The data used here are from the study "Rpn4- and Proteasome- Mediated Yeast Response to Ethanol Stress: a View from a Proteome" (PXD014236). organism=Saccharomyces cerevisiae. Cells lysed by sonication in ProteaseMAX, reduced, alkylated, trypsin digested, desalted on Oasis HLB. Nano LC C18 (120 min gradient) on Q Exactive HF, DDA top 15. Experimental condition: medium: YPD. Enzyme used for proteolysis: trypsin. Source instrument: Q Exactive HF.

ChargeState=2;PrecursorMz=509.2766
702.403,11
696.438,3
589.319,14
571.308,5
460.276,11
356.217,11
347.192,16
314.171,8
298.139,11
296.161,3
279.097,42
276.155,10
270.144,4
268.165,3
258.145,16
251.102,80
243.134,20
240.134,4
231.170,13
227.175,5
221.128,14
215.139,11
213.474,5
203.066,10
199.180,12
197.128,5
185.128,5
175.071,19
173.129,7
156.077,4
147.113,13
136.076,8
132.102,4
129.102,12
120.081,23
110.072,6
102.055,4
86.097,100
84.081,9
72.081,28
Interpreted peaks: 84.081 is imm(K-NH3), 86.097 is imm(L/I), 102.055 is imm(E), 129.102 is y1-H2O, 147.113 is y1, 175.071 is a2, 185.128 is internal-LA, 199.180 is internal-LI-CO, 203.066 is b2, 215.139 is internal-IE-CO, 227.175 is internal-LI, 243.134 is internal-IE, 258.145 is y2-H2O, 276.155 is y2, 296.161 is internal-ELA-H2O, 298.139 is b3-H2O, 314.171 is internal-ELA, 347.192 is y3, 356.217 is internal-LIE, 460.276 is y4, 571.308 is y5-H2O, 589.319 is y5, 702.403 is y6
Interpretation: DSLIELAEK
Probability: 99%
Competing matches: none in contention
PTMs: none
Chemical formula: C44H76N10O17
Theoretical neutral mass: 1016.5390 Da
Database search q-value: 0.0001
Measured neutral mass: 1016.539 Da